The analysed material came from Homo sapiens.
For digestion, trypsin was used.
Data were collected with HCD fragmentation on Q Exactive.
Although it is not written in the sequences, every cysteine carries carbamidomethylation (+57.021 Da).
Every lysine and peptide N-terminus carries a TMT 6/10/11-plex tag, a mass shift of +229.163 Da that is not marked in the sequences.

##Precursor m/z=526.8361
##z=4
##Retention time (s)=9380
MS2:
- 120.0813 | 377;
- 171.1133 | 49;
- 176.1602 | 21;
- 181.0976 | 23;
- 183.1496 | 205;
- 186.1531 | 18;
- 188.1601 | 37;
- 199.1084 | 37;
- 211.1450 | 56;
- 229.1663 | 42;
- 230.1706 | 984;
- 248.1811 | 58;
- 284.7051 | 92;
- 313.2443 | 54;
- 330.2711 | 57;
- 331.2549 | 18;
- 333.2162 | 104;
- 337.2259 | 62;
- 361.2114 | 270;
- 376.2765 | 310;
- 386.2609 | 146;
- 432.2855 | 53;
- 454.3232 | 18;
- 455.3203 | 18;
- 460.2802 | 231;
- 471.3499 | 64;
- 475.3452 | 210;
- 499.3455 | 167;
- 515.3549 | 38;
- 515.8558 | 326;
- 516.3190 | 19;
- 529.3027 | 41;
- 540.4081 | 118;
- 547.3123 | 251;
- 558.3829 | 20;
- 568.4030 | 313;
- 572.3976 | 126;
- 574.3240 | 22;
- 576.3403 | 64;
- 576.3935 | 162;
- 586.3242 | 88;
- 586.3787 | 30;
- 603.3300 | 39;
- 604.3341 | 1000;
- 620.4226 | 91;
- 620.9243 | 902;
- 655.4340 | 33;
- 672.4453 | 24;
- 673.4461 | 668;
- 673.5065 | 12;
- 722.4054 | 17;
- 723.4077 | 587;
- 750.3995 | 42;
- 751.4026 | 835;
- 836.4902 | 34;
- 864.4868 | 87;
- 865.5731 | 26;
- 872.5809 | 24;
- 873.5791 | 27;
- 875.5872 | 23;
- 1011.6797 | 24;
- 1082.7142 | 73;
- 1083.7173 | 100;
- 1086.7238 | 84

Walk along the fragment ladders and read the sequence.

Precursor at m/z 526.8361 and 4+, hence neutral mass 2103.315 Da.

y ions, from the C-terminus, starting at water plus a proton (19.018):
y1 376.2765: +357.2587 = K(+229.16)
y2 475.3452: +99.0687 = V
y3 576.3935: +101.0483 = T
y4 673.4461: +97.0526 = P
Mass difference, last y ion to MH+: 1430.88 = a gap, left open

b ladder as read from the N-terminus, with a proton (1.007) as the base:
b1 361.2114: +360.2041 = M with the terminal +229.16
b2 460.2802: +99.0688 = V
b3 547.3123: +87.0321 = S
b4 604.3341: +57.0218 = G
b5 751.4026: +147.0685 = F
b6 864.4868: +113.0842 = L/I

The complement of y 673.4461 lies 567.40 from b 864.4868: a gap, left open

So far the sequence reads MVSGFL(567.40 Da)PTVK, with masses in place of the unread parts. L stands for leucine or isoleucine, which have the same mass.

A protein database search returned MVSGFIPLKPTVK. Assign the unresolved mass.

PLK(+229.16) accounts for the 567.40 gap (calc. 567.395).
Calculated mass 2103.310 Da; observed 2103.315 Da.

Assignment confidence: 0.99
Peak annotations: {"F immonium": 120.0813, "internal PT-CO": 171.1133, "internal PT-H2O": 181.0976, "internal IP-CO": 183.1496, "internal PT": 199.1084, "internal IP": 211.1450, "whole tag": 230.1706, "a1": 333.2162, "y4^2": 337.2259, "b1": 361.2114, "y1": 376.2765, "a2": 432.2855, "internal KP": 455.3203, "b2": 460.2802, "internal LK": 471.3499, "y2": 475.3452, "y5^2": 515.8558, "b3-H2O": 529.3027, "b3": 547.3123, "y3-H2O": 558.3829, "internal PLK": 568.4030, "y6^2": 572.3976, "a4": 576.3403, "y3": 576.3935, "b4-H2O": 586.3242, "b4": 604.3341, "y7^2": 620.9243, "y4-H2O": 655.4340, "y4": 673.4461, "a5": 723.4077, "b5": 751.4026, "a6": 836.4902, "b6": 864.4868, "internal PLKPTV": 865.5731}